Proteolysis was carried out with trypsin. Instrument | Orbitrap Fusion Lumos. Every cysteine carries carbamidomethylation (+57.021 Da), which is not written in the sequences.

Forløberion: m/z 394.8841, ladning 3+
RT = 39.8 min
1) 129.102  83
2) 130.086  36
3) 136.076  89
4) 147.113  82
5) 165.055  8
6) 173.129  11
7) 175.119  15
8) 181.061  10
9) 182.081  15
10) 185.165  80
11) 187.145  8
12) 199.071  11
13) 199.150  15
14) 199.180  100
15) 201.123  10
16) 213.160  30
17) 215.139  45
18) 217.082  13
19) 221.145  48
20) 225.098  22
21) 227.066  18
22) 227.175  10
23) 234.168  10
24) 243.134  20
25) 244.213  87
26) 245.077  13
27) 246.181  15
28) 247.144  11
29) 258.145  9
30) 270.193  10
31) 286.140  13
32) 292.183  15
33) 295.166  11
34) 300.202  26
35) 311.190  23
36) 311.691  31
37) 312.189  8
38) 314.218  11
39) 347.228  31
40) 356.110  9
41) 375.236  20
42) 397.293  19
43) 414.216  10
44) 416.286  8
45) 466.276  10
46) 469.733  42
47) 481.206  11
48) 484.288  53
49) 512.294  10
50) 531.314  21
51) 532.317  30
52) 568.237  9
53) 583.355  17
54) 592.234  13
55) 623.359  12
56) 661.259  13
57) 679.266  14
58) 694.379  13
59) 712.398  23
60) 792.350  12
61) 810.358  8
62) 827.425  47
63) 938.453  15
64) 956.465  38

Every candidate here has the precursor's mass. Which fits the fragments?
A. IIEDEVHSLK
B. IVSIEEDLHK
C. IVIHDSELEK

A, which is IIEDEVHSLK. b and y ions that find a matching peak: 10 for A, 2 for B and 2 for C.

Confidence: 0.99
Fragment assignments:
  129.102 y1-H2O
  130.086 y1-NH3
  147.113 y1
  199.180 a2
  227.175 b2
  292.183 y5++
  347.228 y3
  414.216 y7++
  466.276 y4-H2O
  469.733 y8-H2O++
  481.206 DEVH internal
  484.288 y4
  583.355 y5
  712.398 y6
  827.425 y7
  938.453 y8-H2O
  956.465 y8